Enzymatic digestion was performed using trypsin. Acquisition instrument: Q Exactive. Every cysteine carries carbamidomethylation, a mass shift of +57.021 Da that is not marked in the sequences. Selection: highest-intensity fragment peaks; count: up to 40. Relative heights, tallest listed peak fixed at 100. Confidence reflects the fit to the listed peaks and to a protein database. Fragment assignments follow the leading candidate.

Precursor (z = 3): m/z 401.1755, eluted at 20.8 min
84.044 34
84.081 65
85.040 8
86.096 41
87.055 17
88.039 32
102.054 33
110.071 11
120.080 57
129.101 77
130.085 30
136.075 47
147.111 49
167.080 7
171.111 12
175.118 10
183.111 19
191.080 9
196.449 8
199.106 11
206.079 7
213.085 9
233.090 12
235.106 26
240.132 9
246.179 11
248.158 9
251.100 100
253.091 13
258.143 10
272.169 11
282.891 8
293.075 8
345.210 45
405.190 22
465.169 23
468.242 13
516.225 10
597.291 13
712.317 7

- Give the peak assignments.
  84.081 imm(K-NH3); 87.055 imm(N); 88.039 a1+; 110.071 imm(H); 129.101 y1-H2O+; 130.085 y1-NH3+; 136.075 imm(Y); 147.111 y1+; 248.158 y2+; 251.100 a2+; 345.210 y3+; 405.190 y7++; 465.169 internal PDHD; 597.291 y5+; 712.317 y6+

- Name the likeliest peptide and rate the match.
  DYNPDHDPTK (very high)